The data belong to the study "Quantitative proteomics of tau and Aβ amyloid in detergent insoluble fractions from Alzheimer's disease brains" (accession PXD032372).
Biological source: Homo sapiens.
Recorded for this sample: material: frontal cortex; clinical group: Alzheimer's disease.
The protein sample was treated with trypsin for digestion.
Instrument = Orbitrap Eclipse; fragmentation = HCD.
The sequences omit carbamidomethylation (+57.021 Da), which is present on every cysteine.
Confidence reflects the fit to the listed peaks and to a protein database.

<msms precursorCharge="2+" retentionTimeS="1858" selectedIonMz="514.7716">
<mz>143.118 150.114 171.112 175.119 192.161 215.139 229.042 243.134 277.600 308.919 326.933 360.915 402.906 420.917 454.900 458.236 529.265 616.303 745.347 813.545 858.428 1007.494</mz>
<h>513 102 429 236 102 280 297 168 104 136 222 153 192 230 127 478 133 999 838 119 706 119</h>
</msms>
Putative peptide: AVLESAPADR, 99%
Mods: none
Calculated mass: 1027.5298 Da
Explained intensity: 72%
Protein match: Ras-specific guanine nucleotide-releasing factor 2 (RASGRF2, O14827)
Position in protein: 824-833
Observed mass: 1027.529 Da
Order not fixed by the main ion series: A1-V2, P7-D9
Annotated peaks: {"143.118": "a2", "171.112": "b2", "175.119": "y1", "215.139": "int. LE-CO", "243.134": "int. LE", "458.236": "y4", "529.265": "y5", "616.303": "y6", "745.347": "y7", "858.428": "y8"}